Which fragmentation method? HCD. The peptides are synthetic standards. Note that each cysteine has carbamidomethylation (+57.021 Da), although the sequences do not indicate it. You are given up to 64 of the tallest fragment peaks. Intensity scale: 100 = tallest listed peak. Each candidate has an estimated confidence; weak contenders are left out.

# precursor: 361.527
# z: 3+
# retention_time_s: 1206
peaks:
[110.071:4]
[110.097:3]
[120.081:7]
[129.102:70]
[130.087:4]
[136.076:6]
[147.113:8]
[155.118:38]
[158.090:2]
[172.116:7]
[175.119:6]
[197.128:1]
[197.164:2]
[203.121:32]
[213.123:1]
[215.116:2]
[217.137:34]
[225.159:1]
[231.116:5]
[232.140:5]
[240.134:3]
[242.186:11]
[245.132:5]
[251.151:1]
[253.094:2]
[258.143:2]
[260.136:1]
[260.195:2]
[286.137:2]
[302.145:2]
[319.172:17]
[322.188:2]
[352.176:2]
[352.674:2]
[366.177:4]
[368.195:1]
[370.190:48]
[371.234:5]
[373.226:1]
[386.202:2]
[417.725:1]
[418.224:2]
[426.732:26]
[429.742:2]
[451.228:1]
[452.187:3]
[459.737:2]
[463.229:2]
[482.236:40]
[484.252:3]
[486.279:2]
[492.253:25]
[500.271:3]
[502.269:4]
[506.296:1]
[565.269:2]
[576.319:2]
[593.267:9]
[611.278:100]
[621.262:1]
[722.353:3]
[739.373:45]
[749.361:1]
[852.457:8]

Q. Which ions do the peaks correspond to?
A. 175.119 y(1) +R, 232.140 y(2) +G, 319.172 y(3) +S, 482.236 y(4) +Y, 611.278 y(5) +E, 739.373 y(6) +K, 370.190 y(6)^2, 852.457 y(7) +L, 426.732 y(7)^2, 492.253 y(8)^2 +M, 231.116 b(2) +VM, 158.090 y(1)-NH3, 215.116 y(2)-NH3, 302.145 y(3)-NH3, 593.267 y(5)-H2O, 722.353 y(6)-NH3, 417.725 y(7)-H2O^2, 203.121 a(2), 217.137 int ML-CO, 240.134 int KE-H2O, 242.186 int LK, 245.132 int ML, 258.143 int KE, 373.226 int MLK, 502.269 int MLKE, 136.076 immonium Y

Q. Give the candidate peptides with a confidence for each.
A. VMLKEYSGR
Confidence in the match: almost certain

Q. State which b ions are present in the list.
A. b2.

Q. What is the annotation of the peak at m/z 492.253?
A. m/z 492.253 is identified as y(8)^2, representing the last 8 residues (MLKEYSGR), charge 2+.

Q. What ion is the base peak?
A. The peak at m/z 611.278 belongs to y(5), i.e. the last 5 residues (EYSGR), charge 1+.

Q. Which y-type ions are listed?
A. y1, y2, y3, y4, y5, y6, y7 and y8.